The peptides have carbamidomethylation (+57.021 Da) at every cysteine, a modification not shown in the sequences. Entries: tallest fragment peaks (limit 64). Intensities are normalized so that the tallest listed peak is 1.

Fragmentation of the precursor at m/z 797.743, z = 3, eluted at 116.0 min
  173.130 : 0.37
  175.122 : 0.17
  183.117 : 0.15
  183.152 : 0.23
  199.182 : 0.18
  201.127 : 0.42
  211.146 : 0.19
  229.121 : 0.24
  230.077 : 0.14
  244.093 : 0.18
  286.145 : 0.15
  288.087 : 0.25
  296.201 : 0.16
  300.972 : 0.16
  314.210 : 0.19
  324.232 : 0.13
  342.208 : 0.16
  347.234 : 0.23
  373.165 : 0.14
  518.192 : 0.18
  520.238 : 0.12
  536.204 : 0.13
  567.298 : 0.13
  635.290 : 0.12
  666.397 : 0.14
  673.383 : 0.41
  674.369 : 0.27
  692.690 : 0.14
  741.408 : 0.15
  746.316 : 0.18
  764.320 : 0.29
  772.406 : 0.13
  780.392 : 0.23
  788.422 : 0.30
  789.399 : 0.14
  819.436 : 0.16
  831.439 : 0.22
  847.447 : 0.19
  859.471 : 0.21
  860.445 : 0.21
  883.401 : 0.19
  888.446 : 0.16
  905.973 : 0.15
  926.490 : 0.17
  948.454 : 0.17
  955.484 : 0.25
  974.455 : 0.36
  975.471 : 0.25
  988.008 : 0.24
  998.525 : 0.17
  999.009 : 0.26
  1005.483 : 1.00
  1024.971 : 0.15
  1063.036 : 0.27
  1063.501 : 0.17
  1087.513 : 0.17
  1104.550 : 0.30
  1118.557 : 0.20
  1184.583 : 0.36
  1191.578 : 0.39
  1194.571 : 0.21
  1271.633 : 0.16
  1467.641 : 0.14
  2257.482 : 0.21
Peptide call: EYNEVEPIILSVGEEDEVSIK (90%)
PTMs: none
Monoisotopic mass: 2390.1741 Da
Cleavages seen: 9 of 20
Source protein: GDP-L-fucose synthase (GFUS, Q13630)
Organism: Homo sapiens
Observed mass: 2390.207 Da
Residues the ladder does not order: E1-E4, V5-E6, P7-I8, E14-V18, S19-K21
Interpreted peaks:
  173.130 : 0.37 <?>
  175.122 : 0.17 <?>
  183.117 : 0.15 <?>
  183.152 : 0.23 <?>
  199.182 : 0.18 <?>
  201.127 : 0.42 <?>
  211.146 : 0.19 <?>
  229.121 : 0.24 <?>
  230.077 : 0.14 <?>
  244.093 : 0.18 <?>
  286.145 : 0.15 <?>
  288.087 : 0.25 <?>
  296.201 : 0.16 <internal ILS-H2O>
  300.972 : 0.16 <?>
  314.210 : 0.19 <internal ILS>
  324.232 : 0.13 <internal PII>
  342.208 : 0.16 <?>
  347.234 : 0.23 <y3>
  373.165 : 0.14 <?>
  518.192 : 0.18 <b4-H2O>
  520.238 : 0.12 <?>
  536.204 : 0.13 <b4>
  567.298 : 0.13 <?>
  635.290 : 0.12 <?>
  666.397 : 0.14 <?>
  673.383 : 0.41 <?>
  674.369 : 0.27 <?>
  692.690 : 0.14 <?>
  741.408 : 0.15 <?>
  746.316 : 0.18 <b6-H2O>
  764.320 : 0.29 <b6>
  772.406 : 0.13 <?>
  780.392 : 0.23 <?>
  788.422 : 0.30 <?>
  789.399 : 0.14 <?>
  819.436 : 0.16 <?>
  831.439 : 0.22 <?>
  847.447 : 0.19 <?>
  859.471 : 0.21 <?>
  860.445 : 0.21 <?>
  883.401 : 0.19 <?>
  888.446 : 0.16 <?>
  905.973 : 0.15 <?>
  926.490 : 0.17 <?>
  948.454 : 0.17 <y8>
  955.484 : 0.25 <?>
  974.455 : 0.36 <b8>
  975.471 : 0.25 <?>
  988.008 : 0.24 <?>
  998.525 : 0.17 <?>
  999.009 : 0.26 <?>
  1005.483 : 1.00 <y9>
  1024.971 : 0.15 <?>
  1063.036 : 0.27 <?>
  1063.501 : 0.17 <?>
  1087.513 : 0.17 <b9>
  1104.550 : 0.30 <y10>
  1118.557 : 0.20 <?>
  1184.583 : 0.36 <?>
  1191.578 : 0.39 <y11>
  1194.571 : 0.21 <?>
  1271.633 : 0.16 <?>
  1467.641 : 0.14 <?>
  2257.482 : 0.21 <?>

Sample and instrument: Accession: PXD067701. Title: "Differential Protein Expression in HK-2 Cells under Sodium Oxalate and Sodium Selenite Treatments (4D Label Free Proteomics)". Sample organism: Homo sapiens. Proteins were cut into peptides with trypsin. Measured on Q Exactive (HCD).